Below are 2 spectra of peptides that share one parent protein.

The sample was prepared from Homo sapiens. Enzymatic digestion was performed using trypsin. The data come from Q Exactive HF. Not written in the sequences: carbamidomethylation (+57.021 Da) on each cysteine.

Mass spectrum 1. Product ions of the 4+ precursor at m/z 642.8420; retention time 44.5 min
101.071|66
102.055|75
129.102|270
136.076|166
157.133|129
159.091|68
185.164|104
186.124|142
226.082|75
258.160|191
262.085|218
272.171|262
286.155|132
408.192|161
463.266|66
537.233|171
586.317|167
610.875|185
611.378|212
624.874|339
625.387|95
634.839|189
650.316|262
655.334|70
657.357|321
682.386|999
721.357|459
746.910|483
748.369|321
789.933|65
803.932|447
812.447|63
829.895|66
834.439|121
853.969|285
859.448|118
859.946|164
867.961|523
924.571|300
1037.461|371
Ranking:
1. LIRQEERLPIDENQLALEM(+15.99)NK [confident, 99%]
Marked peaks: 101.071 is Imm-Q, 102.055 is Imm-E, 129.102 is y1-H2O, 262.085 is M(+15.99)N internal, 408.192 is y3, 463.266 is b7^2, 537.233 is y4, 586.317 is y5-CH4SO, 624.874 is b10^2, 650.316 is y5, 657.357 is y6-CH4SO, 682.386 is b11^2, 721.357 is y6, 746.910 is b12^2, 803.932 is b13^2, 834.439 is y7, 859.448 is b14-NH3^2, 859.946 is b14-NH3^2 13C, 867.961 is b14^2

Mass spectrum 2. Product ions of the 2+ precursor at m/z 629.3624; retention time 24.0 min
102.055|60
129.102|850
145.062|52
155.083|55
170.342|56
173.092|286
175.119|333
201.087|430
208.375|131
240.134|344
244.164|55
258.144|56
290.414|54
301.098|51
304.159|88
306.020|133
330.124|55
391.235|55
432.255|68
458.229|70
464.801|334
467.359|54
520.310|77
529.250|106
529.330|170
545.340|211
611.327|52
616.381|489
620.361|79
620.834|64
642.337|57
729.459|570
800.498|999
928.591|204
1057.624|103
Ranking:
1. AEEKALAIKER [confident, 99%]
Marked peaks: 102.055 is Imm-E, 173.092 is a2, 175.119 is y1, 201.087 is b2, 240.134 is EK-H2O internal, 258.144 is EK internal, 304.159 is y2, 330.124 is b3, 432.255 is y3, 458.229 is b4, 464.801 is y8^2, 520.310 is y9-H2O^2, 529.330 is y9^2, 545.340 is y4, 616.381 is y5, 620.361 is parent-H2O^2, 642.337 is b6, 729.459 is y6, 800.498 is y7, 928.591 is y8, 1057.624 is y9

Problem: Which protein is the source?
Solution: Neprilysin (MME, P08473).

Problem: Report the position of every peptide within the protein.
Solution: LIRQEERLPIDENQLALEMNK (255-275), AEEKALAIKER (469-479).

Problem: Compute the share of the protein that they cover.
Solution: Coverage by residue: 32 of 750 (4%).